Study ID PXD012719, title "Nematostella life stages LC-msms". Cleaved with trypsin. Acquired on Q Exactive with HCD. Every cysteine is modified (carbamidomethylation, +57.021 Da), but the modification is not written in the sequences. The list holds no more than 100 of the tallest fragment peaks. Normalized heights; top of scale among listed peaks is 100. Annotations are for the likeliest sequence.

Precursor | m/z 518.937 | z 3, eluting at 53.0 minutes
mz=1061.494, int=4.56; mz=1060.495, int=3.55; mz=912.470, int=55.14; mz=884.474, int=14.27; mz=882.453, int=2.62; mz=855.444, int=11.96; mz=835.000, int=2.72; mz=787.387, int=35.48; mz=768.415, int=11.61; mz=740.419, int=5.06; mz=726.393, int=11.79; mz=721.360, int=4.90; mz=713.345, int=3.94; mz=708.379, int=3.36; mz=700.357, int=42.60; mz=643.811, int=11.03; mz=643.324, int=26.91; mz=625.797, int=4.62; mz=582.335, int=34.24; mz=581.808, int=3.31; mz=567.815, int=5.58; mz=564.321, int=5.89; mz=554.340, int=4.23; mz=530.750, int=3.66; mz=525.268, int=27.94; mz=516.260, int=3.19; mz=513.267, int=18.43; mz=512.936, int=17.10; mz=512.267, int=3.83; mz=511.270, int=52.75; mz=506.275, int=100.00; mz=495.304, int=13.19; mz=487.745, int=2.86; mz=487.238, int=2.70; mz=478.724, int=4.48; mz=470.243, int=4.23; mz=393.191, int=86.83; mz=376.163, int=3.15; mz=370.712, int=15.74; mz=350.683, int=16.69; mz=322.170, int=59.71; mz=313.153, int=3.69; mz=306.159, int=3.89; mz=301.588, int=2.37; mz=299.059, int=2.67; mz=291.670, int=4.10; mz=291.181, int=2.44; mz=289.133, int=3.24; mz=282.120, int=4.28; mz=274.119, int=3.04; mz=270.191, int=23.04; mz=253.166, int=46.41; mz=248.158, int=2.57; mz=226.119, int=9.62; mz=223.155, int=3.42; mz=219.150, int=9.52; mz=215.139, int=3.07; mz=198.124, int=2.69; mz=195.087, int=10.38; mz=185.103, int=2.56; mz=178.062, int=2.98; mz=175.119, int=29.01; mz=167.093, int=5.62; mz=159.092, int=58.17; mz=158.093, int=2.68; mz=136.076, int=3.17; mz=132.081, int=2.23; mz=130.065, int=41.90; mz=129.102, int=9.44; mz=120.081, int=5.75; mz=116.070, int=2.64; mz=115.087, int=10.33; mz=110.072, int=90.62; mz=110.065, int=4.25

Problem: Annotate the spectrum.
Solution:
175.119 → y1
393.191 → y3
506.275 → y4
643.324 → y5
322.170 → y5++
700.357 → y6
350.683 → y6++
787.387 → y7
487.238 → y8++
1060.495 → y9
530.750 → y9++
721.360 → y12++
270.191 → b2
495.304 → b4
248.158 → b4++
582.335 → b5
291.670 → b5++
768.415 → b6
855.444 → b7
912.470 → b8
525.268 → b9++
581.808 → b10++
158.093 → y1-NH3
376.163 → y3-NH3
478.724 → y8-NH3++
253.166 → b2-NH3
564.321 → b5-H2O
516.260 → b9-H2O++
554.340 → a5
740.419 → a6
884.474 → a8
512.936 → parent-H2O+++
513.267 → parent-NH3+++
167.093 → internal GH-CO
195.087 → internal GH
198.124 → internal PQ-CO
226.119 → internal PQ
274.119 → internal SW
282.120 → internal SGH
313.153 → internal PQS
110.072 → immonium H
159.092 → immonium W
487.745 → y8++ M+1
1061.494 → y9 M+1

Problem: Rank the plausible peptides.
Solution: IRPQSWSGHIAM(+15.99)R
Conf.: 0.99